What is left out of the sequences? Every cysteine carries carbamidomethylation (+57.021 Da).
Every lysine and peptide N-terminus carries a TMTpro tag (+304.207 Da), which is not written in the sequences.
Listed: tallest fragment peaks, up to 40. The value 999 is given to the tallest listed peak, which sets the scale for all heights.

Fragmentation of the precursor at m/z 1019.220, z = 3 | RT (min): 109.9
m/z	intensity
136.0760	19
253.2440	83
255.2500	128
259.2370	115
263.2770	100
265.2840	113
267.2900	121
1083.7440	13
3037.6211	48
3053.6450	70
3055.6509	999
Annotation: 1083.7440 -> y4, 3055.6509 -> parent, 136.0760 -> imm. Y
Best candidate: QTIDNSQGAYQEAFDISKK - uncertain, 60%; else other - uncertain, 40%

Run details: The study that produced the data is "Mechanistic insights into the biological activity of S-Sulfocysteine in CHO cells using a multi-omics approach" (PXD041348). Origin (species): Cricetulus griseus. Sample conditions: run type: fraction series; strain: CHO-K1 GS; material: cells; extract: tryptic peptides, high pH reversed-phase fraction; fraction: fraction 3. Proteins were digested with trypsin. Acquisition was done on timsTOF Pro.